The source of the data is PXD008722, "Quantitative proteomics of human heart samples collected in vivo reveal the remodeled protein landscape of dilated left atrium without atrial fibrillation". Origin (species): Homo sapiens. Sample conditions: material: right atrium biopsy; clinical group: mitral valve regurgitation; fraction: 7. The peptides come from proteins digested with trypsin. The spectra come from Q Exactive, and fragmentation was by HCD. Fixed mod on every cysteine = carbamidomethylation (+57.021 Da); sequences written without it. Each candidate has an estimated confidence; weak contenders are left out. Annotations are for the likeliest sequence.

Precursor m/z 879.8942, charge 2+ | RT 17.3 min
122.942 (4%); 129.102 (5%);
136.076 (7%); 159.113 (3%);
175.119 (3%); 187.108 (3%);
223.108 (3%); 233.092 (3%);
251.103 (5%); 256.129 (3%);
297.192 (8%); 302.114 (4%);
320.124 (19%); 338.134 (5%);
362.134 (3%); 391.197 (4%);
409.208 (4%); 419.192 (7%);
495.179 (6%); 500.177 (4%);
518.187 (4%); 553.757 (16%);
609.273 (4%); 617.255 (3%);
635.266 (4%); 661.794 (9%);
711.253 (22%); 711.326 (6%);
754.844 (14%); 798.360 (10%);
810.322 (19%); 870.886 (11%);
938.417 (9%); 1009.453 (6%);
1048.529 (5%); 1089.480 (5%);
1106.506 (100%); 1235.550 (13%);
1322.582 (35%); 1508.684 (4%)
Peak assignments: 175.119 [y1 +R], 495.179 [y3 +CC], 711.253 [y5 +SE], 810.322 [y6 +V], 938.417 [y7 +K], 1009.453 [y8 +A], 1106.506 [y9 +P], 553.757 [y9^2], 1235.550 [y10 +E], 1322.582 [y11 +S], 661.794 [y11^2], 711.326 [y12^2 +V], 1508.684 [y13 +S], 754.844 [y13^2], 798.360 [y14^2 +S], 251.103 [b2 +YS], 338.134 [b3 +S], 1048.529 [b10], 1089.480 [y9-NH3], 609.273 [y10-H2O^2], 233.092 [b2-H2O], 320.124 [b3-H2O], 419.192 [b4-H2O], 635.266 [b6-H2O], 223.108 [a2], 870.886 [p-H2O^2], 159.113 [internal SV-CO], 187.108 [internal SV], 297.192 [internal PAK], 136.076 [immonium Y]
Top hit: YSSVSEPAKVSECCR, 99%
Modified residues: only the fixed ones
Calculated mass: 1757.7713 Da
Precursor error: +1.5 ppm
Matched intensity: 90%
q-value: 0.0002
Precursor neutral mass: 1757.774 Da
Order not fixed by the main ion series: S11-E12